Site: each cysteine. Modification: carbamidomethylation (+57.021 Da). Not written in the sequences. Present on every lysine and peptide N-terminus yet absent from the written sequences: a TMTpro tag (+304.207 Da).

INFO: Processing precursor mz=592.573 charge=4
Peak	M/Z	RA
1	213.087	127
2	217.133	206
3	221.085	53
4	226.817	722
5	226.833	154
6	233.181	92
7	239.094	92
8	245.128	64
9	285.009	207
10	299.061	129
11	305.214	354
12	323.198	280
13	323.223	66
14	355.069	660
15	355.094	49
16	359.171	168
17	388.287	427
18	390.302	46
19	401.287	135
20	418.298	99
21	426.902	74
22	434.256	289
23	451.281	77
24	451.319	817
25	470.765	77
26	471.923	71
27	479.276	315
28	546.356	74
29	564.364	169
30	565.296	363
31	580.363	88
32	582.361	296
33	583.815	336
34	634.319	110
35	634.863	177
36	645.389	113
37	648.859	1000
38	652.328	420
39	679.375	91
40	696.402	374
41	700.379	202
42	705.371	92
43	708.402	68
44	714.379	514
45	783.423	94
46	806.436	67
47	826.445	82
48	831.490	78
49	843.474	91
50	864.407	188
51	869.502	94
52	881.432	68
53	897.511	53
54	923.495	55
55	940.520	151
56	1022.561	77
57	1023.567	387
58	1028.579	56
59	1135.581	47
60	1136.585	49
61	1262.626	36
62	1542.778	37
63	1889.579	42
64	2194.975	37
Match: EMSPDKMPFNMK (99%)
PTMs: only the fixed ones; Chemical formula: C86[13C]21H174N18[15N]6O28S3; Calculated monoisotopic mass: 2366.2618 Da; Matched intensity: 50%; Bond coverage: 10 of 11; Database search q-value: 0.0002; Protein: RNA signal recognition particle (ybaA, Q6MH99); Protein's organism: Bdellovibrio bacteriovorus; Residues the ladder does not order: P4-D5
What each peak is: internal-PD at 213.09; internal-PF-CO at 217.13; internal-PF at 245.13; cleaved tag at 305.21; internal-PFN at 359.17; b1 at 434.26; y1 at 451.32; y5++ at 470.77; b2 at 565.30; y2 at 582.36; b3-H2O at 634.32; internal-PDK at 645.39; b6++ at 648.86; b3 at 652.33; y3-NH3 at 679.38; y3 at 696.40; b7-H2O++ at 705.37; b7++ at 714.38; y4-NH3 at 826.45; y4 at 843.47; b5 at 864.41; y5-NH3 at 923.50; y5 at 940.52

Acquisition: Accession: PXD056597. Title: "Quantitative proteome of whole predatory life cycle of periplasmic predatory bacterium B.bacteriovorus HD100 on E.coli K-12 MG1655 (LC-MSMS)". The sample originates from Bdellovibrio bacteriovorus HD100. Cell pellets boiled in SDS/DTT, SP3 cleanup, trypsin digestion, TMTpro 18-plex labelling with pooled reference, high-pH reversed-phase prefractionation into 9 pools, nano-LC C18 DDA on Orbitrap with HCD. Recorded for this sample: strain: HD100 and K-12 MG1655; material: cell pellet; genotype: wild type; medium: Ca/HEPES buffer. The protease here was trypsin. Acquired on Orbitrap Fusion Lumos.